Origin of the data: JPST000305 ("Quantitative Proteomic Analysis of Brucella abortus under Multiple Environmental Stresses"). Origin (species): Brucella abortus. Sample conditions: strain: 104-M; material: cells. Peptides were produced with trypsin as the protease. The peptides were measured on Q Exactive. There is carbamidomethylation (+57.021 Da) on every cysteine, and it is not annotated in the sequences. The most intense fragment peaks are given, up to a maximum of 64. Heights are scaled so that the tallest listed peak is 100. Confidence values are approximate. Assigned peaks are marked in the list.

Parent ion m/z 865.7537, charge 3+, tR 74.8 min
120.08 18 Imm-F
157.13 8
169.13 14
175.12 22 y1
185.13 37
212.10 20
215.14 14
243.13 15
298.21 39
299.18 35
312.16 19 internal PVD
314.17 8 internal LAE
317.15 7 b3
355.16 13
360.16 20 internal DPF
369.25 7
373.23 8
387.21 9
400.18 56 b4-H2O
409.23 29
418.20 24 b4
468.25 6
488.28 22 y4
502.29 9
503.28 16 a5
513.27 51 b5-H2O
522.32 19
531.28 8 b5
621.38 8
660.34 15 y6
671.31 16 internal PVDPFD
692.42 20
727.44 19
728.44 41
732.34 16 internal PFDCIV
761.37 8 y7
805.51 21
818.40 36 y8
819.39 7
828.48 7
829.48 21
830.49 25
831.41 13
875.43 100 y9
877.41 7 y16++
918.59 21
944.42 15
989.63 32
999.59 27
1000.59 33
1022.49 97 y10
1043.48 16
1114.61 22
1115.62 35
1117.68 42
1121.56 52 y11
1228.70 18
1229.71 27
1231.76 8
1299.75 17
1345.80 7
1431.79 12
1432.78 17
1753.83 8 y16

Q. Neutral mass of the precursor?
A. 2594.239 Da, found by subtracting 1.00728 from the m/z and multiplying the difference by 3.

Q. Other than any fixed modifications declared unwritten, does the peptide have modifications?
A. No, there is none to report.

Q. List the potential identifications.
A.
1. TSQTIPVDPFDCIVFGGTGDLAER (confident, 99%)